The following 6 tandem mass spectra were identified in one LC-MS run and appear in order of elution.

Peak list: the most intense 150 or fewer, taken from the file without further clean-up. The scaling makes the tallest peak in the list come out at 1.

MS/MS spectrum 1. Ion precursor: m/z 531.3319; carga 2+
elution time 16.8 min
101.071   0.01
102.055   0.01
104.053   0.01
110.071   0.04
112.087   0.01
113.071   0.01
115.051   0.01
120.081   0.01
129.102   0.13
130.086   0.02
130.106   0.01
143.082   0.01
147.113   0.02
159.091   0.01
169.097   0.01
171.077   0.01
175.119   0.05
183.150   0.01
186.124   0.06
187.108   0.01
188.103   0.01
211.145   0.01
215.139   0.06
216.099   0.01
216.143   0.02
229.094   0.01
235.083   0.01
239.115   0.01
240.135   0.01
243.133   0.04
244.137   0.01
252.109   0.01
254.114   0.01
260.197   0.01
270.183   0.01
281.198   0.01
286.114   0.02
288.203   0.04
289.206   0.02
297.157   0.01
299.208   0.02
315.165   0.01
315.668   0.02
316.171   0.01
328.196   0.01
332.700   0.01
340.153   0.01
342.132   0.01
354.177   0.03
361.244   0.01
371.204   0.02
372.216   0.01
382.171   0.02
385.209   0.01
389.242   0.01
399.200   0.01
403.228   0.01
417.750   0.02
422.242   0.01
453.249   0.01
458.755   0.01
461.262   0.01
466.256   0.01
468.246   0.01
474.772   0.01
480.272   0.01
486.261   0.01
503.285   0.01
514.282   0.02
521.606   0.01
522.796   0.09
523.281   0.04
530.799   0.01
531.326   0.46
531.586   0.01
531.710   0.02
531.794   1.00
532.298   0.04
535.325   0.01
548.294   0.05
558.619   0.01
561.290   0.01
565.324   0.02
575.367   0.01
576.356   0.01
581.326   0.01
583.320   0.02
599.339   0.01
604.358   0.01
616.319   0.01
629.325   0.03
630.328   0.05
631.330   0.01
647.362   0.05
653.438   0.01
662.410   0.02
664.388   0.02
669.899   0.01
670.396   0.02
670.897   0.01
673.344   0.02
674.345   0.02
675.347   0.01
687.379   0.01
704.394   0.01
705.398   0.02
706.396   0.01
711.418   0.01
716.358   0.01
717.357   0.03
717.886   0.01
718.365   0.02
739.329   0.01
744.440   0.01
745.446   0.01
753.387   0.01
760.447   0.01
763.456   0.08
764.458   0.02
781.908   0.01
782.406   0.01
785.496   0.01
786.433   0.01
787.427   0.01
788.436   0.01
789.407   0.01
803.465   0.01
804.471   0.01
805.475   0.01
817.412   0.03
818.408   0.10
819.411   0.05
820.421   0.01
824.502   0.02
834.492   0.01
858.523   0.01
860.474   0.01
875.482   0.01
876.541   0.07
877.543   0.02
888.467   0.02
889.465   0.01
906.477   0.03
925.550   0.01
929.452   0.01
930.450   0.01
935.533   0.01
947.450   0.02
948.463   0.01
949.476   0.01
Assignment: GKITSTLTLK
Estimated confidence: 99%
Chemical formula: C47H88N12O15
Cleavages seen: 6 of 9
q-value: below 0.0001
Labelled peaks:
129.102 → y1-H2O
763.456 → y7
876.541 → y8
186.124 → b2
147.113 → y1
764.458 → y7 M+1
877.543 → y8 M+1
662.410 → y6
299.208 → b3
130.086 → y1-NH3
281.198 → b3-H2O
361.244 → y3
169.097 → b2-NH3
745.446 → y7-H2O
260.197 → y2
130.106 → y1-H2O M+1
858.523 → y8-H2O
Likely also present: GGNGLVSFRR (2+, m/z 531.79): b2 115.051, y1 175.119, b3 229.094, b4 286.114, b5 399.200, y4 565.324, y5 664.388, y7 834.492, b9 888.467

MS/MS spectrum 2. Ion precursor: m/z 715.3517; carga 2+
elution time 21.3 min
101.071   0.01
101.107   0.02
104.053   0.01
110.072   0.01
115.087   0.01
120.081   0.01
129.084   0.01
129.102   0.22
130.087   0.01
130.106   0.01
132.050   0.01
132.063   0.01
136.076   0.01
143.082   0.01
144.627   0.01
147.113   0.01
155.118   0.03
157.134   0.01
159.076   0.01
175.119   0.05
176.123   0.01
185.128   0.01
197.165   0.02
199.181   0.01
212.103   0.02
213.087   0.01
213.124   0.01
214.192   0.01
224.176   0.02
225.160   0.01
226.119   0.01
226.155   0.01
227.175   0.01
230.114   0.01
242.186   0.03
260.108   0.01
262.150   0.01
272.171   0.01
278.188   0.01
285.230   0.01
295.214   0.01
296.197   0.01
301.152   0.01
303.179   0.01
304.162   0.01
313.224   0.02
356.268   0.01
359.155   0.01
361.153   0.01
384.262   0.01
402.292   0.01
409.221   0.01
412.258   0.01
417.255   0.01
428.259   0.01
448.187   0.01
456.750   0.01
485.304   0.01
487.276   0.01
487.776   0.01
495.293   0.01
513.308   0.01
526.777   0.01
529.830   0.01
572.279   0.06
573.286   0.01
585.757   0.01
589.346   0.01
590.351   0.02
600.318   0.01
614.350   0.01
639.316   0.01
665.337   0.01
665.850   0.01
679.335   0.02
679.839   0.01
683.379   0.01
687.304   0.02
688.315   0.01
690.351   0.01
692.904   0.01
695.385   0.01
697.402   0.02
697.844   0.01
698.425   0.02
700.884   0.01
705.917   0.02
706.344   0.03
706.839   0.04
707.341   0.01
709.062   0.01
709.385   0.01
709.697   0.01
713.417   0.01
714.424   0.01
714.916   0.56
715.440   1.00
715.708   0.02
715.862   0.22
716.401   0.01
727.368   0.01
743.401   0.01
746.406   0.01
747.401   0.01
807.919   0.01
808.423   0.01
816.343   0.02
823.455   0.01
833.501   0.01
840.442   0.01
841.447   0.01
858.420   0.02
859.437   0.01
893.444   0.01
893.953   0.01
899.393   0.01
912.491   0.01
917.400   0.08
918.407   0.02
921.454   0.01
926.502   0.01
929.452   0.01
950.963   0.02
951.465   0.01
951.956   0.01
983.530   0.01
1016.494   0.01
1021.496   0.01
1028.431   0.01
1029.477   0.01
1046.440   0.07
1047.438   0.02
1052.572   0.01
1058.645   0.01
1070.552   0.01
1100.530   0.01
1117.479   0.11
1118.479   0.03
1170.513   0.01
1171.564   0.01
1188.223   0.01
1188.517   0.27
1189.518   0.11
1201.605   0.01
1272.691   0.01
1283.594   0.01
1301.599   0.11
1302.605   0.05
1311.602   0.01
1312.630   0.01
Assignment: KLAAETEDYFSR
Estimated confidence: 99%
Chemical formula: C63H96N16O22
Cleavages seen: 11 of 11
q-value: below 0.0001
Labelled peaks:
1188.517 → y10
1301.599 → y11
1117.479 → y9
1189.518 → y10 M+1
917.400 → y7
1046.440 → y8
572.279 → y4
1302.605 → y11 M+1
175.119 → y1
706.839 → parent-NH3++
1118.479 → y9 M+1
706.344 → parent-H2O++
242.186 → b2
687.304 → y5
1047.438 → y8 M+1
816.343 → y6
313.224 → b3
918.407 → y7 M+1
858.420 → b8
224.176 → b2-H2O
101.107 → a1
707.341 → parent-NH3++ M+1
513.308 → b5
384.262 → b4
573.286 → y4 M+1
295.214 → b3-H2O
1028.431 → y8-H2O
136.076 → Y immonium
225.160 → b2-NH3
285.230 → a3
262.150 → y2
120.081 → F immonium
1170.513 → y10-H2O
409.221 → y3
214.192 → a2
614.350 → b6
143.082 → int. AA
185.128 → int. LA
115.087 → int. AA-CO
176.123 → y1 M+1
585.757 → y10-H2O++
485.304 → a5
296.197 → b3-NH3
356.268 → a4
1021.496 → b9
157.134 → int. LA-CO
1283.594 → y11-H2O
743.401 → b7
899.393 → y7-H2O
495.293 → b5-H2O

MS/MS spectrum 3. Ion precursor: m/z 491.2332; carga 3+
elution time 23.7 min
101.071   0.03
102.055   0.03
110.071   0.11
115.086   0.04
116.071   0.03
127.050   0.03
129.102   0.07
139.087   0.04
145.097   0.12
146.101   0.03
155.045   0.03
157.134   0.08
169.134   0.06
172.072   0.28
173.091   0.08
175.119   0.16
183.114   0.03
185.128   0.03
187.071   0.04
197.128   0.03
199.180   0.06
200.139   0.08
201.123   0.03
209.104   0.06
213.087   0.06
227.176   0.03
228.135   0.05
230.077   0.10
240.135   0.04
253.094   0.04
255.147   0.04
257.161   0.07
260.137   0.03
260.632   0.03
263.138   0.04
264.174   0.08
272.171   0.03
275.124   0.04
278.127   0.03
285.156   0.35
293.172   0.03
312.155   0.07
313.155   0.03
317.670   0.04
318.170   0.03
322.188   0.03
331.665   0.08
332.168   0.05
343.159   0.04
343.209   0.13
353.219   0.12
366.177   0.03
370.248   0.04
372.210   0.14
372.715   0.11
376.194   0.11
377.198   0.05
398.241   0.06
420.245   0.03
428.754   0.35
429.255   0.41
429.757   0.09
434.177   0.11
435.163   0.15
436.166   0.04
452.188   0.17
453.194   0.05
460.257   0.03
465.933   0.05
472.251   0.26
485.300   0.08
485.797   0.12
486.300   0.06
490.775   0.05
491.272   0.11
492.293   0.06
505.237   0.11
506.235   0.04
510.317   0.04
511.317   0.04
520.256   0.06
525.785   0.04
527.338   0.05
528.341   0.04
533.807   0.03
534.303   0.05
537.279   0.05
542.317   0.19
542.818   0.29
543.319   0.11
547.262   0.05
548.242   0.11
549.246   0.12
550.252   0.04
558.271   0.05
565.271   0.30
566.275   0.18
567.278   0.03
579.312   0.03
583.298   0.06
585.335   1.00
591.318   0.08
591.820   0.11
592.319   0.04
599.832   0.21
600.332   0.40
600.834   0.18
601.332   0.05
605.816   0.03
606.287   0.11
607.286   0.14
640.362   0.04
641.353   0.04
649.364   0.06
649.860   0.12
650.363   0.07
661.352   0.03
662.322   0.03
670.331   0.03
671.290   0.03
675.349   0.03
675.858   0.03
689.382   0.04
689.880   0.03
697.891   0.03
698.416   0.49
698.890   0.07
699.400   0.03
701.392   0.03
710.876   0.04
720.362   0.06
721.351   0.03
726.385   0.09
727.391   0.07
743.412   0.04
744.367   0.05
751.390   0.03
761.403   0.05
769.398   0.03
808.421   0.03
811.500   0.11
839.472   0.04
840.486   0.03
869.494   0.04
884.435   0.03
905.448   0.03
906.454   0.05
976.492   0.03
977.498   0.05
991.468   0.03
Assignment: INEEELHSLECR
Estimated confidence: 90%
Chemical formula: C60H98N18O23S
Cleavages seen: 5 of 11
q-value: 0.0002
Labelled peaks:
175.119 → y1
607.286 → y5
110.071 → H immonium
200.139 → a2
520.256 → y4
228.135 → b2
260.632 → y4++
671.290 → y11-NH3++
278.127 → y2
102.055 → E immonium
Likely also present: GNLIIEAPR (2+, m/z 491.79): b2 172.072, y2 272.171, b3 285.156, y3 343.209, b4 398.241, y4 472.251, y5 585.335, y6 698.416, y7 811.500

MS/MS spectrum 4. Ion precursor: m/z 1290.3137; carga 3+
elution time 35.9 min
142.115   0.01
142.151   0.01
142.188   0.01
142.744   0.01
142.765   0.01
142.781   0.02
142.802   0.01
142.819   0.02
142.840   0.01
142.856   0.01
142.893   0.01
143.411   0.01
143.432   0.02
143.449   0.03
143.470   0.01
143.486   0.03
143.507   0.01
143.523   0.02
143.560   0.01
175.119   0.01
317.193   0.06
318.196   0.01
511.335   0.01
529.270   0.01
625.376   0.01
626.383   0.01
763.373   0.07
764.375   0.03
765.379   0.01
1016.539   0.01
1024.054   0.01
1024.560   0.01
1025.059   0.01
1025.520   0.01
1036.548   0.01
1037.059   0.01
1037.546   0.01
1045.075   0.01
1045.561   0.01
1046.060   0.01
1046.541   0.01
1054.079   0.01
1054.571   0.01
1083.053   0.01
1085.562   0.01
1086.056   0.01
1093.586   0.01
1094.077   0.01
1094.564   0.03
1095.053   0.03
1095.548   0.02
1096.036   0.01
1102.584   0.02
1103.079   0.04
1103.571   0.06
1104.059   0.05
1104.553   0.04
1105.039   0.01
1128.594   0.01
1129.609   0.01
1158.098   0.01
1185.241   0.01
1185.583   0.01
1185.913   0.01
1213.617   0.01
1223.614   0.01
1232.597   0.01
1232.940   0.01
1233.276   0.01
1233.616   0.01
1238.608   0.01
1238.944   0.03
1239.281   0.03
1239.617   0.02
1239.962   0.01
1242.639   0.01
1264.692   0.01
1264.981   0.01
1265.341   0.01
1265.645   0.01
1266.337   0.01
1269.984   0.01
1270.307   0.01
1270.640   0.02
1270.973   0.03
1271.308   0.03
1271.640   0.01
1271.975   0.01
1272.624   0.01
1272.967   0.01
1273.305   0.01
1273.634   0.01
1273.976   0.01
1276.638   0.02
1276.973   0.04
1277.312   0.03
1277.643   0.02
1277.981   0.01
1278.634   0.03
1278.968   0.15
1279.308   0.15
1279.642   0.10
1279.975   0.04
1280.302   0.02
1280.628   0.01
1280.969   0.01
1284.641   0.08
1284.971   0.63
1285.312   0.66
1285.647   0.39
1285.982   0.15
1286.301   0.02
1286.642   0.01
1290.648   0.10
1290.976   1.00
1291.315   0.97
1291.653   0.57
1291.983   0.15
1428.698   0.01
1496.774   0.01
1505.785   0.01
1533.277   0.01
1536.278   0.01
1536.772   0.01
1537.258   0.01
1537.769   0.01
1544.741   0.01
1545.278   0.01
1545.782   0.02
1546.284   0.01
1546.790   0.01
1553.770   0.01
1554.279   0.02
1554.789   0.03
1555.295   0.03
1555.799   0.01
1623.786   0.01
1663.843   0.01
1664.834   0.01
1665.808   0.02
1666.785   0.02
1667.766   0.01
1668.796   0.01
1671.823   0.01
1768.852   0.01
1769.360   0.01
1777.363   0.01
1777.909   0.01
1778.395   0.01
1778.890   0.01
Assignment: ALAVRNPYQAMAVYDRLRDGYPGSAALADAYPDAAR
Estimated confidence: 90%
Chemical formula: C170H262N50O52S
Cleavages seen: 11 of 35
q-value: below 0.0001
Labelled peaks:
1284.641 → parent-NH3+++
763.373 → y7
317.193 → y3
1103.079 → b19++ M+1
764.375 → y7 M+1
1094.564 → y21-H2O++
1102.584 → b19++
1545.782 → b29-NH3++ M+1
1665.808 → y17
1094.077 → b19-NH3++
175.119 → y1
1546.284 → b29-NH3++ M+2
1664.834 → b15 M+1
318.196 → y3 M+1
1545.278 → b29-NH3++
1045.075 → b18++
765.379 → y7 M+2
1428.698 → y27++
625.376 → b6
1663.843 → b15
1546.790 → b29-NH3++ M+3
511.335 → b5
1036.548 → b18-NH3++
1093.586 → b19-H2O++
529.270 → y5
1553.770 → b29++
1025.520 → y20++
626.383 → b6 M+1

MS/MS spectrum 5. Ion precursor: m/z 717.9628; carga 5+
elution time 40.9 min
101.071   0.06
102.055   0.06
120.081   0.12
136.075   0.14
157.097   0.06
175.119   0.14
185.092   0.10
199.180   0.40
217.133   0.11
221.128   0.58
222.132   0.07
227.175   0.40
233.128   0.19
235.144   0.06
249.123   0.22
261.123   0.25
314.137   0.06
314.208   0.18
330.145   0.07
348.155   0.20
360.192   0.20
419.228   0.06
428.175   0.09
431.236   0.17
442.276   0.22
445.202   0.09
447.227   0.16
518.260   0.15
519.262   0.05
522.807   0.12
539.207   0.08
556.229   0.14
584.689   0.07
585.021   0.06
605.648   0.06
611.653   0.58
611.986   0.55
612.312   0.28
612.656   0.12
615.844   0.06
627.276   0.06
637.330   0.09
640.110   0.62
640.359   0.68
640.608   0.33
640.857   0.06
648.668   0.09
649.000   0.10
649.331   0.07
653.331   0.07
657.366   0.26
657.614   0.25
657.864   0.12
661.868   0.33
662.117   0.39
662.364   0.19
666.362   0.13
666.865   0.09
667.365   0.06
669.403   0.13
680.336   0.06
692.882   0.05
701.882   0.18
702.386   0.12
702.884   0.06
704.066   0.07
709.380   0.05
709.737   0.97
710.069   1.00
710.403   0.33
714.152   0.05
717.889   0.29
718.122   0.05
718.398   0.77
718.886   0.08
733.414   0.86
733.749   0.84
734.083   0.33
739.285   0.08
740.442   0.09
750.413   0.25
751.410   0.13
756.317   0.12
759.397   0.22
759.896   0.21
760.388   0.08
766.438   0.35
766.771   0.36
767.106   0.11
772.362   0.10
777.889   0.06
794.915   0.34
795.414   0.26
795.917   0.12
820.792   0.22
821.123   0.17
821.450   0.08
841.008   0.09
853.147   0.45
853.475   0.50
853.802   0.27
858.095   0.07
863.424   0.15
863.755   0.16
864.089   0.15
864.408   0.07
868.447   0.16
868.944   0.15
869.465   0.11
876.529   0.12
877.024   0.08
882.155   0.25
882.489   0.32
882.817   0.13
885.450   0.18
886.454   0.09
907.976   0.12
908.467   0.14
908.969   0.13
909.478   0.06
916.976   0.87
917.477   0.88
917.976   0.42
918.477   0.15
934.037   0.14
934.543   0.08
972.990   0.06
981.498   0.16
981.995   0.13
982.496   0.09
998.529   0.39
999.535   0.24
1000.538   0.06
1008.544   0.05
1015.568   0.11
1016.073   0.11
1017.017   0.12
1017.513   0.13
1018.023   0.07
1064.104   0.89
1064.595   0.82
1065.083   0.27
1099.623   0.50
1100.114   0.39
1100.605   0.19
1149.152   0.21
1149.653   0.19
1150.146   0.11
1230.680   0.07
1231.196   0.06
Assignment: TFATVDHIIPTDNQAEPFADATADAMIRELRR
Estimated confidence: 99%
Chemical formula: C155H245N45O51S
Cleavages seen: 15 of 31
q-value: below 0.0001
Labelled peaks:
917.477 → y16++ M+1
916.976 → y16++
221.128 → a2
611.653 → y16+++
611.986 → y16+++ M+1
917.976 → y16++ M+2
998.529 → b9
794.915 → y14++
795.414 → y14++ M+1
657.366 → y11-H2O++
999.535 → b9 M+1
759.397 → y13++
249.123 → b2
759.896 → y13++ M+1
701.882 → y12++
885.450 → b8
868.447 → y15++
863.755 → y23+++ M+1
981.498 → y17++
868.944 → y15++ M+1
863.424 → y23+++
864.089 → y23+++ M+2
918.477 → y16++ M+3
175.119 → y1
1017.513 → y18++ M+1
666.362 → y11++
981.995 → y17++ M+1
120.081 → F immonium
795.917 → y14++ M+2
522.807 → y8++
907.976 → y16-H2O++
702.386 → y12++ M+1
657.864 → y11-H2O++ M+1
1017.017 → y18++
772.362 → b7
886.454 → b8 M+1
666.865 → y11++ M+1
982.496 → y17++ M+2
428.175 → int. PTDN
1230.680 → y10
1018.023 → y18++ M+2
222.132 → a2 M+1
972.990 → y17-NH3++
314.137 → int. PTD
702.884 → y12++ M+2
627.276 → int. PTDNQA
419.228 → int. FATV
101.071 → Q immonium
615.844 → y10++
1000.538 → b9 M+2
667.365 → y11++ M+2
102.055 → E immonium
692.882 → y12-H2O++
Likely also present: LLSPYVAPYDATSIRLLKEAGGIPLGR (4+, m/z 718.41): b2 227.175, b3 314.208, y4 442.276, y7 669.403, y8 740.442

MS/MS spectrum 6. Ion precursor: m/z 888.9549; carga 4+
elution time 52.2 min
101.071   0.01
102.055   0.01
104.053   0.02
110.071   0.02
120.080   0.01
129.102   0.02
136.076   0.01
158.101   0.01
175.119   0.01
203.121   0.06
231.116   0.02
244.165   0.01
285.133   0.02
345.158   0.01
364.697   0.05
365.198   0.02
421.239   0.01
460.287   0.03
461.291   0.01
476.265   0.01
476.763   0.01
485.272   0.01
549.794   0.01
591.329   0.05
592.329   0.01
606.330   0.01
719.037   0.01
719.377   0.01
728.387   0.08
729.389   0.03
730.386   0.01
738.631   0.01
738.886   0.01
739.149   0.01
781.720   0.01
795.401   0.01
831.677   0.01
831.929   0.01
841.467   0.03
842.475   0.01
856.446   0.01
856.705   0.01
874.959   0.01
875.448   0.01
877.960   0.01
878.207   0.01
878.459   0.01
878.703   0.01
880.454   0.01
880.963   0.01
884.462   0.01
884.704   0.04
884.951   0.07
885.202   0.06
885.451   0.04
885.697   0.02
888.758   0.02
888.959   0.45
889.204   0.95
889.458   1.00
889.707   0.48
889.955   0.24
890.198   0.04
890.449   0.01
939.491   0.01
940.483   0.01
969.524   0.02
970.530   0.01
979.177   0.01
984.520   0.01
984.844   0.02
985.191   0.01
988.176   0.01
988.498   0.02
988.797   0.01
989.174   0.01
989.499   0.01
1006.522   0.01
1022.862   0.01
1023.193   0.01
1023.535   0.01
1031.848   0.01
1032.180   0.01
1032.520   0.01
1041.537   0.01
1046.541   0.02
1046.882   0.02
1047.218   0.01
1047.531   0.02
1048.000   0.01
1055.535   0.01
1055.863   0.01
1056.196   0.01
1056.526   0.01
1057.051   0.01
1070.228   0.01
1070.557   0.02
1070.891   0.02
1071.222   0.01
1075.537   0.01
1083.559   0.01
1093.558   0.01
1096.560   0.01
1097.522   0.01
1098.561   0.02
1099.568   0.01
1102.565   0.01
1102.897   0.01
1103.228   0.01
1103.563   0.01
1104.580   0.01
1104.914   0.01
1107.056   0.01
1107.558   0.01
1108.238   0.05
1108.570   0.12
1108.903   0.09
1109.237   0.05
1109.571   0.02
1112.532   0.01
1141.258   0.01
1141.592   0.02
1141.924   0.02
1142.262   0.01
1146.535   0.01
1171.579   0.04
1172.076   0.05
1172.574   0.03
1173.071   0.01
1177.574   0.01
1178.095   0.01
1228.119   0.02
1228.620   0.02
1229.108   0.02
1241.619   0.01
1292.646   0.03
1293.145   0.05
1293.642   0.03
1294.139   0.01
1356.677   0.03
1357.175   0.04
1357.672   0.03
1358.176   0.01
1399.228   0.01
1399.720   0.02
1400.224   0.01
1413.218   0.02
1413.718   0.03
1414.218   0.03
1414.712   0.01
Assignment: MVNAADLIGREVESLRQESNELEQIHMALTR
Estimated confidence: 99%
Chemical formula: C148H250N46O51S2
Cleavages seen: 20 of 30
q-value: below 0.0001
Labelled peaks:
889.458 → parent++++ M+2
889.204 → parent++++ M+1
889.707 → parent++++ M+3
888.959 → parent++++
1108.570 → y29+++ M+1
1108.903 → y29+++ M+2
728.387 → y6
884.951 → parent-NH3++++ M+1
885.202 → parent-NH3++++ M+2
203.121 → a2
1172.076 → b21++ M+1
1108.238 → y29+++
591.329 → y5
1293.145 → b23++ M+1
1109.237 → y29+++ M+3
364.697 → y6++
1171.579 → b21++
1357.175 → b24++ M+1
885.451 → parent-NH3++++ M+3
884.704 → parent-NH3++++
1292.646 → b23++
1413.718 → b25++ M+1
729.389 → y6 M+1
1356.677 → b24++
460.287 → y4
841.467 → y7
1357.672 → b24++ M+2
1293.642 → b23++ M+2
1414.218 → b25++ M+2
1172.574 → b21++ M+2
1228.620 → b22++ M+1
110.071 → H immonium
1141.592 → y30+++ M+1
231.116 → b2
1070.557 → y28+++ M+1
1413.218 → b25++
1046.882 → y27+++ M+1
969.524 → y8
1070.891 → y28+++ M+2
1228.119 → b22++
1141.924 → y30+++ M+2
365.198 → y6++ M+1
104.053 → M immonium
1046.541 → y27+++
1098.561 → y9
1358.176 → b24++ M+3
988.176 → b26+++
592.329 → y5 M+1
175.119 → y1
1414.712 → b25++ M+3
345.158 → b3
1294.139 → b23++ M+3
884.462 → parent-H2O++++
101.071 → Q immonium
877.960 → b16++
1141.258 → y30+++
1070.228 → y28+++
1056.526 → b28+++ M+3
421.239 → y7++
878.459 → b16++ M+1
1142.262 → y30+++ M+3
1047.218 → y27+++ M+2
842.475 → y7 M+1
984.520 → y25+++
1173.071 → b21++ M+3
1023.193 → y26+++ M+1
1055.863 → b28+++ M+1
1032.520 → b27+++ M+2
1099.568 → y9 M+1
1023.535 → y26+++ M+2
549.794 → y9++
1032.180 → b27+++ M+1
970.530 → y8 M+1
102.055 → E immonium
719.377 → y18+++ M+1
476.763 → y8-NH3++
1107.558 → b20++ M+1
606.330 → y10++
485.272 → y8++
1107.056 → b20++
1022.862 → y26+++
730.386 → y6 M+2
1071.222 → y28+++ M+3
1056.196 → b28+++ M+2
719.037 → y18+++
1041.537 → b10
1031.848 → b27+++
476.265 → y8-H2O++
1055.535 → b28+++
1006.522 → b18++
461.291 → y4 M+1

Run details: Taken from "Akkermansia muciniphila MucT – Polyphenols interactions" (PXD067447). This sample is of Akkermansia muciniphila ATCC BAA-835 origin. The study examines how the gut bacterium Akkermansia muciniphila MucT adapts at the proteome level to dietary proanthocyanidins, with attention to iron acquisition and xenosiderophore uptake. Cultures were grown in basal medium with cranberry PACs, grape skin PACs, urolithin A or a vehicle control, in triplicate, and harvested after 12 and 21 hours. The protein sample was treated with trypsin for digestion. Fragmentation by HCD; spectra measured on Orbitrap Exploris 480.